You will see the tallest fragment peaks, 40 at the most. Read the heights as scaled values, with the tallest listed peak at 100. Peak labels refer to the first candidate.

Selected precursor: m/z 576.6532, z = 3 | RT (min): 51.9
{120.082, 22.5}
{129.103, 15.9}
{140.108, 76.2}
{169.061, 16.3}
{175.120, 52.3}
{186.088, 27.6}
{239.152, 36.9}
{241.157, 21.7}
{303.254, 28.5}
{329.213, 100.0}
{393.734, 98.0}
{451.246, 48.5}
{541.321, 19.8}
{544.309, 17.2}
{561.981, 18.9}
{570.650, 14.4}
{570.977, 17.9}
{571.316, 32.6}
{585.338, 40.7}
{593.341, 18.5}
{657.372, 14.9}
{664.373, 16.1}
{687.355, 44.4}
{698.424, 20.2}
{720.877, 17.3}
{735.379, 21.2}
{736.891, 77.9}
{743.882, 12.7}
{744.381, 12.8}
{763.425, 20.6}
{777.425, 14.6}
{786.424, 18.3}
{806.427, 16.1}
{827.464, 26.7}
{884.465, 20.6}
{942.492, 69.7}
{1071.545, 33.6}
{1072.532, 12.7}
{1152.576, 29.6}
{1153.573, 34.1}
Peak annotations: 175.120 is y1 +R; 329.213 is y5^2+; 393.734 is y6^2+ +E; 451.246 is y7^2+ +D; 687.355 is y11^2+; 736.891 is y12^2+ +V; 585.338 is b5; 698.424 is b6 +L; 827.464 is b7 +E; 942.492 is b8 +D; 1071.545 is b9 +E; 720.877 is b12^2+ +VRN; 777.425 is b13^2+ +L; 541.321 is y4-NH3; 884.465 is y7-NH3; 806.427 is y13-NH3^2+; 239.152 is b2-NH3; 1153.573 is b10-NH3; 570.650 is p-H2O^3+; 570.977 is p-NH3^3+; 571.316 is p-NH3^3+ 13C
Call: VRVTELEDEVRNLR, probability 99%
Mods: none
Formula: C72H126N24O25
Calculated monoisotopic mass: 1726.9326 Da
Share of listed intensity explained: 66%
Backbone bonds with an ion: 9 of 13
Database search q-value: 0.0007
Protein: WD repeat-containing protein 18 (WDR18, Q9BV38)
Protein positions: 400-413
Taxon: Homo sapiens
Neutral mass: 1726.938 Da
Residues the ladder does not order: V1-R2, T4-E5, V10-N12

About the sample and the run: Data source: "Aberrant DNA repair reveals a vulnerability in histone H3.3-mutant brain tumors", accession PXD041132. This sample is of Homo sapiens origin. Sample details: strain: U2OS; material: cells (histone gel bands from total extract). Proteins were subjected to digestion with trypsin. Run on Q Exactive HF, fragmented with HCD.